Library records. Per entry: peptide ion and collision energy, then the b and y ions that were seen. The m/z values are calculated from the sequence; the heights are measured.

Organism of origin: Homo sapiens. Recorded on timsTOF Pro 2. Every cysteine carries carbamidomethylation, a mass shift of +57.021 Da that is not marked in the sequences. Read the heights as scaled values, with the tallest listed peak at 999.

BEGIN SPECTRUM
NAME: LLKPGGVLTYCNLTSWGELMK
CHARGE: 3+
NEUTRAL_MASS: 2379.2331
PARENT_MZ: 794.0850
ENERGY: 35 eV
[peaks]
- 355.270=485 (b3)
- 440.287=502 (b9^2)
- 452.323=112 (b4)
- 520.280=225 (y4)
- 532.776=650 (y9^2)
- 577.301=473 (y5)
- 601.834=656 (b11^2)
- 658.855=792 (b12^2)
- 665.434=999 (b7)
- 669.813=414 (y11^2)
- 751.344=620 (y12^2)
- 763.381=384 (y6)
- 765.921=739 (b14^2)
- 778.519=567 (b8)
- 801.868=775 (y13^2)
- 850.413=940 (y7)
- 879.566=999 (b9)
- 951.460=804 (y8)
- 964.966=396 (y17^2)
- 1013.492=721 (y18^2)
- 1042.630=786 (b10)
- 1052.051=124 (b19^2)
- 1064.544=467 (y9)
- 1077.540=550 (y19^2)
- 1178.587=325 (y10)
- 1316.703=508 (b12)
- 1338.618=455 (y11)
- 1530.835=491 (b14)
END SPECTRUM

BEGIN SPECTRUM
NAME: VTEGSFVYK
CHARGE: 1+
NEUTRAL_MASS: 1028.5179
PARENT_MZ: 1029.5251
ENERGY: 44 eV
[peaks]
- 556.313=597 (y4)
- 621.288=790 (b6)
- 700.366=999 (y6)
- 720.356=790 (b7)
- 829.409=75 (y7)
- 930.457=216 (y8)
END SPECTRUM

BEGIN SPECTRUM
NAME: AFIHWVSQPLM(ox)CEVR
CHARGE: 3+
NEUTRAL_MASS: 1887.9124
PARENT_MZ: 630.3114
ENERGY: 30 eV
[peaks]
- 460.720=731 (y7^2)
- 524.749=673 (y8^2)
- 563.261=357 (y4)
- 655.335=330 (b5)
- 710.296=999 (y5)
- 754.404=348 (b6)
- 823.380=511 (y6)
- 920.433=436 (y7)
- 969.494=251 (b8)
END SPECTRUM

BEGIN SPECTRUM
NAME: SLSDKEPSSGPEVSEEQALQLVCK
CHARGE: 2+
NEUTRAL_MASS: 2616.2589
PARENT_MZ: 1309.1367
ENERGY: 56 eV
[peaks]
- 519.296=999 (y4)
- 660.320=581 (b6)
- 831.476=626 (y7)
- 931.437=447 (b9)
- 1088.577=343 (y9)
END SPECTRUM

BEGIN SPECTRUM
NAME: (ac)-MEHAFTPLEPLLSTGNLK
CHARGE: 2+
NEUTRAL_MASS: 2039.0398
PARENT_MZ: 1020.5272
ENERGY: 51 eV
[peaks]
- 440.160=757 (b3)
- 511.197=714 (b4)
- 532.309=437 (y5)
- 619.341=437 (y6)
- 658.265=519 (b5)
- 759.313=428 (b6)
- 942.562=333 (y9)
- 1098.492=277 (b9)
- 1281.741=999 (y12)
END SPECTRUM

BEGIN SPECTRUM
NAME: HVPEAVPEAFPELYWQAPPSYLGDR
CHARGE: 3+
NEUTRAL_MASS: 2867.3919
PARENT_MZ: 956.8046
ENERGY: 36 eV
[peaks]
- 404.203=89 (y7^2)
- 452.730=999 (y8^2)
- 552.278=422 (y10^2)
- 633.336=293 (b6)
- 645.317=315 (y11^2)
- 708.862=586 (b13^2)
- 783.391=533 (y13^2)
- 790.393=524 (b14^2)
- 807.400=324 (y7)
- 859.431=559 (b8)
- 883.433=302 (b15^2)
- 904.452=821 (y8)
- 930.468=462 (b9)
- 947.462=853 (b16^2)
- 975.489=693 (y9)
- 982.981=541 (b17^2)
- 1077.536=258 (b10)
- 1103.548=226 (y10)
- 1118.539=338 (y19^2)
- 1289.627=373 (y11)
- 1303.632=369 (b12)
- 1316.640=204 (y23^2)
END SPECTRUM

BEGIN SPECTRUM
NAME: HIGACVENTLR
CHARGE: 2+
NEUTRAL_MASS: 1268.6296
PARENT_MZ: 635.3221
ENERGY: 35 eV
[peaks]
- 308.172=231 (b3)
- 379.209=371 (b4)
- 503.294=374 (y4)
- 539.240=182 (b5)
- 632.336=160 (y5)
- 638.308=286 (b6)
- 731.405=72 (y6)
- 881.393=65 (b8)
- 891.435=29 (y7)
- 962.472=127 (y8)
- 1019.494=999 (y9)
- 1132.578=202 (y10)
END SPECTRUM

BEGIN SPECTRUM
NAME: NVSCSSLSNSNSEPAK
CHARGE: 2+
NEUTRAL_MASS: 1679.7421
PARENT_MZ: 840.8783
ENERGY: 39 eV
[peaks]
- 548.213=366 (b5)
- 846.395=999 (y8)
- 933.427=890 (y9)
- 1046.511=702 (y10)
- 1133.543=860 (y11)
- 1220.575=129 (y12)
END SPECTRUM

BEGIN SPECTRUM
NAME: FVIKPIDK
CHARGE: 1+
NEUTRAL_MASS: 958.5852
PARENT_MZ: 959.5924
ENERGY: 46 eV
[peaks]
- 472.277=492 (y4)
- 488.323=751 (b4)
- 585.376=999 (b5)
- 600.372=477 (y5)
- 698.460=313 (b6)
- 713.456=462 (y6)
- 813.487=363 (b7)
END SPECTRUM